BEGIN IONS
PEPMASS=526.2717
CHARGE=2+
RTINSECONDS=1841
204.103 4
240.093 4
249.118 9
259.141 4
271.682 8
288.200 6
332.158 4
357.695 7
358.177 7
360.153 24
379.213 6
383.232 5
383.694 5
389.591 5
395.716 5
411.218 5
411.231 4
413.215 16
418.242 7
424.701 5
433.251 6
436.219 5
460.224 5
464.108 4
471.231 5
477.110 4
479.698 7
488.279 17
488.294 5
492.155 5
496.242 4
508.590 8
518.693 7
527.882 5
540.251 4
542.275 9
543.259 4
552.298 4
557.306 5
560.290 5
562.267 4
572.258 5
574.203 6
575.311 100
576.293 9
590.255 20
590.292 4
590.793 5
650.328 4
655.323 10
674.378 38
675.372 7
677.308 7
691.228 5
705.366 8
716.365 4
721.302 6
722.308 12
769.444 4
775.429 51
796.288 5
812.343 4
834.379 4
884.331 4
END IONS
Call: EFTVSALRE
Posterior probability: 99%
Modifications: none; Monoisotopic mass: 1050.5346 Da; Precursor error: -5.4 ppm; Bond coverage: 4 of 8; From protein: CDP-diacylglycerol--glycerol-3-phosphate 3-phosphatidyltransferase (CCNA_03002, A0A0H3CAH8); Measured neutral mass: 1050.529 Da; Cleavage: one end was not made by the enzyme; Order not shown by the fragments: E1-F2, A6-E9
Fragment ions:
- b3-H2O, 360.153
- y7-H2O 2+, 379.213
- y4, 488.279
- y5-H2O, 557.306
- y5, 575.311
- y6, 674.378
- y7, 775.429

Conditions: The sample originates from Caulobacter vibrioides NA1000. The sample: strain: NA1000; medium: PYE. Protease used: trypsin. Acquisition was done on timsTOF Pro.